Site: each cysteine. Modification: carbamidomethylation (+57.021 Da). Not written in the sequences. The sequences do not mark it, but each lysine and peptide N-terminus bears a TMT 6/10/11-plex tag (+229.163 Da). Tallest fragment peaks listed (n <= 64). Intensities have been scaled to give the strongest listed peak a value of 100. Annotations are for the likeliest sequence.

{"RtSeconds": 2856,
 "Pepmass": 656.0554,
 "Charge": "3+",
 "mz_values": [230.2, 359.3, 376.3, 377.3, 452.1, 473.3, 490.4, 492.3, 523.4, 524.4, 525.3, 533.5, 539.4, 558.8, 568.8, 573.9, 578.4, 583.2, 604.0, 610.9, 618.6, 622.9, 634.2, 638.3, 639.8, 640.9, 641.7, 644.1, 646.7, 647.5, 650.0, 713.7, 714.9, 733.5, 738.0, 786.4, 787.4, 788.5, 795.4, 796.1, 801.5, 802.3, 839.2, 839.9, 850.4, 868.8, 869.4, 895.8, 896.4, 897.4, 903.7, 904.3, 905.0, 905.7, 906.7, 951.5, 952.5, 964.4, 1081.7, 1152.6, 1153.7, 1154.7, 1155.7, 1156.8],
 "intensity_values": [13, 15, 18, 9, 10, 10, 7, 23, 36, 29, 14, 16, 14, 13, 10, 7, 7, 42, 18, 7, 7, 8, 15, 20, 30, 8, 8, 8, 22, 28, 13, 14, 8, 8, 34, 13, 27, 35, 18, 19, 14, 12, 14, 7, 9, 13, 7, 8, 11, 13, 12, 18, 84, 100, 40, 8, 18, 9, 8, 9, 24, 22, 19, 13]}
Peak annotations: b8-H2O++ 523.4; y10++ 738.0; b2 492.3; b11++ 796.1; y11++ 795.4; y1 376.3; y1-NH3 359.3; y6++ 558.8; y4 903.7; b6 850.4; b7 964.4; y2 733.5
Interpretation: FDASAENVGIKK, high
Modified residues: only the fixed ones; Chemical formula: C80[13C]12H151N18[15N]3O25; Theoretical neutral mass: 1965.1504 Da; Precursor mass error: -3.0 ppm; Share of listed intensity explained: 19%; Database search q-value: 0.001; Protein: Proliferation marker protein Ki-67 (Mki67, E9PVX6); Residues: 3041-3052; Organism: Mus musculus; Order not shown by the fragments: A3-E6, G9-I10

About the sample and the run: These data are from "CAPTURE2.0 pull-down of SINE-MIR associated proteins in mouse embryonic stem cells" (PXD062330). The sample derives from Mus musculus. CAPTURE2.0 biotin pull-down eluates digested on S-Trap micro columns, TMTsixplex labelled and pooled; nanoLC on ACQUITY BEH C18 column coupled to Orbitrap Eclipse Tribrid, LC-MS/MS. Experimental condition: strain: embryonic stem cells; material: cells; extract: CAPTURE2.0 biotin pull-down (biotinylated dCas9 with MIR-targeting sgRNAs). The digestion used trypsin. Fragment spectra were generated by CID and measured on Orbitrap Eclipse. The fragment scans are low resolution (about ±0.5 m/z).